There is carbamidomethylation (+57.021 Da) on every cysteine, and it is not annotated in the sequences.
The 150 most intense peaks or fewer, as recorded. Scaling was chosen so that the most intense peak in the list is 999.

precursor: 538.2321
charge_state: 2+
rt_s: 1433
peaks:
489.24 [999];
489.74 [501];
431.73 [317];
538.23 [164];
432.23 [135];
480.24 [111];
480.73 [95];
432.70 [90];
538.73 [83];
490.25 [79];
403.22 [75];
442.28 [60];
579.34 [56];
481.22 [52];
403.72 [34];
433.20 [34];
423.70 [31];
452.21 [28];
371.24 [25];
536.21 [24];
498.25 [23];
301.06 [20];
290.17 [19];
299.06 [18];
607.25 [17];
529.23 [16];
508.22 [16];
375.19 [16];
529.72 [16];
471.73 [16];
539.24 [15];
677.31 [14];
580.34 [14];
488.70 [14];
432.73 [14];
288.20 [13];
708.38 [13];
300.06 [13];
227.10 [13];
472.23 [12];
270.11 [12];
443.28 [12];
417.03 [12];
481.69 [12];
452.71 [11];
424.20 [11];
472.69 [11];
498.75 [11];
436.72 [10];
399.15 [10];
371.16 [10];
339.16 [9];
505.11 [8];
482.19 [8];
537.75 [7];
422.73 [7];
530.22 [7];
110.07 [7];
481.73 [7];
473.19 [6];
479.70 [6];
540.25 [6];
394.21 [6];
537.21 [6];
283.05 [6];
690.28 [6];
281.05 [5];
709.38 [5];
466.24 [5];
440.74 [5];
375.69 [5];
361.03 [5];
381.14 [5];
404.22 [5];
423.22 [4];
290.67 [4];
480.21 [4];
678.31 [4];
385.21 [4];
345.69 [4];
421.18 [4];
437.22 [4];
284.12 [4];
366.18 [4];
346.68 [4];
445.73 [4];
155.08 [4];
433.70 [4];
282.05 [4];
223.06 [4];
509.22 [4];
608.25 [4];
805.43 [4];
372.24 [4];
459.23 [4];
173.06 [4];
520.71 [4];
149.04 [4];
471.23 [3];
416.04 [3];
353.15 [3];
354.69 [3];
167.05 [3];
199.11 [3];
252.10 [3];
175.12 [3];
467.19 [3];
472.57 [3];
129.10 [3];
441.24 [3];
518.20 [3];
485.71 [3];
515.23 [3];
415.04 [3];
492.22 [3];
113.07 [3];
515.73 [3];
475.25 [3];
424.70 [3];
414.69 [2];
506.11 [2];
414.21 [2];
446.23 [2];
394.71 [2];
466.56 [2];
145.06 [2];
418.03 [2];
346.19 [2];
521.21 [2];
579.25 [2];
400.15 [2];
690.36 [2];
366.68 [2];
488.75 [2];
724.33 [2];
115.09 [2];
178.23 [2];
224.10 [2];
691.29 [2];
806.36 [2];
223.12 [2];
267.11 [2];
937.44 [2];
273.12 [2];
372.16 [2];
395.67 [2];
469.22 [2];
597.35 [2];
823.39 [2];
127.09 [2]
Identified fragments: 110.07 = H immonium, 127.09 = internal GP-CO, 145.06 = a2, 155.08 = internal GP, 173.06 = b2, 199.11 = internal PE-CO, 227.10 = internal PE, 252.10 = b3-H2O, 267.11 = internal EH, 270.11 = b3, 284.12 = internal GPE, 288.20 = y2, 290.17 = y5-H3PO4^2, 290.67 = y5-H3PO4^2 isotope, 339.16 = y5^2, 354.69 = y6-H3PO4^2, 371.16 = a4, 371.24 = y3-H3PO4, 372.16 = a4 isotope, 372.24 = y3-H3PO4 isotope, 381.14 = b4-H2O, 399.15 = b4, 400.15 = b4 isotope, 403.22 = y7-H3PO4^2, 403.72 = y7-H3PO4^2 isotope, 404.22 = y7-H3PO4^2 2nd isotope, 421.18 = internal GPEH, 423.70 = b8-H3PO4^2, 424.20 = b8-H3PO4^2 isotope, 431.73 = y8-H3PO4^2, 432.23 = y8-H3PO4^2 isotope, 432.73 = y8-H3PO4^2 2nd isotope, 442.28 = y4-H3PO4, 443.28 = y4-H3PO4 isotope, 452.21 = y7^2, 452.71 = y7^2 isotope, 469.22 = y3, 472.69 = b8^2, 473.19 = b8^2 isotope, 489.24 = p-H3PO4^2, 489.74 = p-H3PO4^2 isotope, 490.25 = p-H3PO4^2 2nd isotope, 508.22 = a5, 509.22 = a5 isotope, 518.20 = b5-H2O, 529.23 = p-H2O^2, 529.72 = p-H2O^2 isotope, 530.22 = p-H2O^2 2nd isotope, 536.21 = b5, 537.21 = b5 isotope, 538.23 = p^2, 538.73 = p^2 isotope, 539.24 = p^2 2nd isotope, 540.25 = y4, 579.25 = a6, 579.34 = y5-H3PO4, 580.34 = y5-H3PO4 isotope, 607.25 = b6, 608.25 = b6 isotope, 677.31 = y5, 678.31 = y5 isotope, 690.28 = b7-H3PO4, 691.29 = b7-H3PO4 isotope, 708.38 = y6-H3PO4, 709.38 = y6-H3PO4 isotope, 805.43 = y7-H3PO4, 806.36 = y6
Candidate sequences:
1. DGPEHAT(ph)RL (prob. 0.99)
Precursor error: +0.1 ppm
Matched intensity: 79%
Bonds covered: 7 of 8
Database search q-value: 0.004
Specificity: one end was not made by the enzyme
Residues the ladder does not order: D1-G2

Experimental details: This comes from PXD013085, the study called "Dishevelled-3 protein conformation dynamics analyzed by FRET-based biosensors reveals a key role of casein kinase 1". The biological material was derived from Homo sapiens. The sample: strain: HEK293; material: immunoprecipitated FLAG-DVL3 gel band from cells; genotype: FLAG-DVL3 overexpression; extract: TiO2 phosphopeptide enrichment; method: nanoLC-MS/MS DDA HCD, 65 min gradient. The proteins were cleaved with trypsin. Fragmentation was done with HCD.